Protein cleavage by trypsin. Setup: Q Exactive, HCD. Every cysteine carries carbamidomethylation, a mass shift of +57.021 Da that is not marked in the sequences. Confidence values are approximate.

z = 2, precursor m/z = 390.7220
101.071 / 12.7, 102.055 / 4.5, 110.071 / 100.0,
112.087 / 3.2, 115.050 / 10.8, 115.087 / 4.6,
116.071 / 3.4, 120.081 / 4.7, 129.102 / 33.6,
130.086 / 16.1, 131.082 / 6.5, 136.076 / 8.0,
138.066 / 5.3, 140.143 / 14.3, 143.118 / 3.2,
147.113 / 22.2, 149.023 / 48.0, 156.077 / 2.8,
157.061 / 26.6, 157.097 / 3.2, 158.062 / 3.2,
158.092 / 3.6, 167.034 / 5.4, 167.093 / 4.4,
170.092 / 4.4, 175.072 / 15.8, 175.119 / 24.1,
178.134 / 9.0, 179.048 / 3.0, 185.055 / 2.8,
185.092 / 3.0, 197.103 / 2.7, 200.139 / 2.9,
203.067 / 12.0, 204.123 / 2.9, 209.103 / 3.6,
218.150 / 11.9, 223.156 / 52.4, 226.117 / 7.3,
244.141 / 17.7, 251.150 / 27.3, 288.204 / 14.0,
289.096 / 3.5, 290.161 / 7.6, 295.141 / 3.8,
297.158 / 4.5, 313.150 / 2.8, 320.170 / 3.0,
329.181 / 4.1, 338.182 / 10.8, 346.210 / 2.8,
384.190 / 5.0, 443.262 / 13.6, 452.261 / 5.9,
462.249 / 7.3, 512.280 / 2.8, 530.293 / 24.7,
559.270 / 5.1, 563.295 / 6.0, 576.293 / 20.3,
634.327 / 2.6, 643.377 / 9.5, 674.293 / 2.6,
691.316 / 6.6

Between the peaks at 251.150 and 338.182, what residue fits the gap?
They sit 87.032 apart, and that matches serine (S) (residue mass 87.032).

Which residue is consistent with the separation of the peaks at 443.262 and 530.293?
Taking the difference yields 87.031, in agreement with serine (S), residue mass 87.032.

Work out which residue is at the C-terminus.
Lysine, i.e. K.

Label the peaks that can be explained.
101.07 [imm Q] | 110.07 [imm H] | 129.10 [y1-H2O+] | 130.09 [y1-NH3+] | 147.11 [y1+] | 157.10 [int SP-CO] | 185.09 [int SP] | 200.14 [y2-H2O+] | 218.15 [y2+] | 223.16 [a2+] | 226.12 [int PQ] | 251.15 [b2+] | 295.14 [int SPQ-H2O] | 297.16 [int PQA] | 313.15 [int SPQ] | 320.17 [b3-H2O+] | 329.18 [y3-NH3+] | 338.18 [b3+] | 346.21 [y3+] | 384.19 [int SPQA] | 443.26 [y4+] | 512.28 [y5-H2O+] | 530.29 [y5+] | 563.30 [b5+] | 634.33 [b6+] | 643.38 [y6+]

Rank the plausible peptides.
HISPQAK, probability 99%